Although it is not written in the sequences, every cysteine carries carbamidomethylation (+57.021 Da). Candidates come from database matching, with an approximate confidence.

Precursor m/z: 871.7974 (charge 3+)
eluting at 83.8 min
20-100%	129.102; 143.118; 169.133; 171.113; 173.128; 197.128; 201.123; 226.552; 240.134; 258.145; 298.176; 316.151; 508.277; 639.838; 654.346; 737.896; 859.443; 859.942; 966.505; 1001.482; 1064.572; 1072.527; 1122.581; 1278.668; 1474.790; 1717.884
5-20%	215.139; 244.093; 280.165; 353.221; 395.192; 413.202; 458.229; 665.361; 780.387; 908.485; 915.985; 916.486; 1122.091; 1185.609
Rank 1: GISIDPVTINEPVPSSVKDFANSVK
Reliability: 0.99
PTMs: none; Chemical formula: C116H189N29O39; Calculated monoisotopic mass: 2612.3697 Da; Error: +0.2 ppm; Share of listed intensity explained: 87%; Backbone bonds with an ion: 12 of 24; From protein: Uncharacterized protein (Ferpe_1912, H9UEL8); Residues: 476-500; Neutral mass: 2612.370 Da; Residues the ladder does not order: G1-I2, P6-V7, N10-E11, P12-V13, P14-V17, F20-K25
Identified fragments: 665.361 = y6, 780.387 = y7, 908.485 = y8, 1278.668 = y12, 639.838 = y12++, 1474.790 = y14, 737.896 = y14++, 1717.884 = y16, 859.443 = y16++, 915.985 = y17++, 966.505 = y18++, 1064.572 = y20++, 1122.091 = y21++, 171.113 = b2, 258.145 = b3, 129.102 = y1-H2O, 240.134 = b3-H2O, 353.221 = b4-H2O, 1122.581 = b11-NH3, 143.118 = a2, 169.133 = internal-PV-CO, 173.128 = internal-IS-CO, 197.128 = internal-PV, 201.123 = internal-IS, 215.139 = internal-TI, 244.093 = internal-NE, 280.165 = internal-PVT-H2O, 298.176 = internal-PVT, 316.151 = internal-SID, 413.202 = internal-SIDP, 654.346 = internal-PVTINE, 859.942 = y16++ isotope, 916.486 = y17++ isotope

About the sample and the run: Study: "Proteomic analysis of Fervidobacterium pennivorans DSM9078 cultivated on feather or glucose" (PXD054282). Species sampled: Fervidobacterium pennivorans DSM 9078. Recorded for this sample: strain: DSM 9078; genome: CP003260. Proteins were digested with trypsin. Instrument used: Orbitrap Exploris 480.